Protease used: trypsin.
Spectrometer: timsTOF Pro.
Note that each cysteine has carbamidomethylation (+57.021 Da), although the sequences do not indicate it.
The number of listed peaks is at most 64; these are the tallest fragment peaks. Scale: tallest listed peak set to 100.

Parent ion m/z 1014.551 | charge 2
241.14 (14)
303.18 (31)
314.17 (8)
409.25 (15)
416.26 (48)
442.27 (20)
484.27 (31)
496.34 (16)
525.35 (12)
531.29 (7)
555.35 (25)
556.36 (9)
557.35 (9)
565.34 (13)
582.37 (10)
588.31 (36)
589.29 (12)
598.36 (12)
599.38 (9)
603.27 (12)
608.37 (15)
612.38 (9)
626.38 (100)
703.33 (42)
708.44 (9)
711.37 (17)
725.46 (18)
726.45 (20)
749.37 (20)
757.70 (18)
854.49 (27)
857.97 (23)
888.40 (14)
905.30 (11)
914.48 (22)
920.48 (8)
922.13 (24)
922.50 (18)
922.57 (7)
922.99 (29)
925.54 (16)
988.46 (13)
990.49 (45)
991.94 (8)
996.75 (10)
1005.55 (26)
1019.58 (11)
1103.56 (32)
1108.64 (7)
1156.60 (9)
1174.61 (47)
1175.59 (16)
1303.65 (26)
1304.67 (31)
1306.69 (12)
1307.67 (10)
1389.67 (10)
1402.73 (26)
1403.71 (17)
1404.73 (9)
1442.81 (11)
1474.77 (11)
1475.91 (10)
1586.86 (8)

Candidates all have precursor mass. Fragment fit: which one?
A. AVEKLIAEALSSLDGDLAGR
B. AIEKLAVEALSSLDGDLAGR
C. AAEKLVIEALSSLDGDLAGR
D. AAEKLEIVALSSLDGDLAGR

B
b and y ions matched to peaks: 12 for A, 20 for B, 13 for C and 10 for D.

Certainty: 99%
Peak labels: 303.18 = y3+, 416.26 = y4+, 531.29 = y5+, 588.31 = y6+, 703.33 = y7+, 990.49 = y10+, 1103.56 = y11+, 1174.61 = y12+, 1303.65 = y13+, 1402.73 = y14+, 1586.86 = y16+, 857.97 = y17++, 922.50 = y18++, 314.17 = b3+, 442.27 = b4+, 555.35 = b5+, 626.38 = b6+, 725.46 = b7+, 854.49 = b8+, 925.54 = b9+, 1156.60 = y12-H2O+, 608.37 = b6-H2O+, 708.44 = b7-NH3+, 1108.64 = b11-NH3+, 1005.55 = prec-H2O++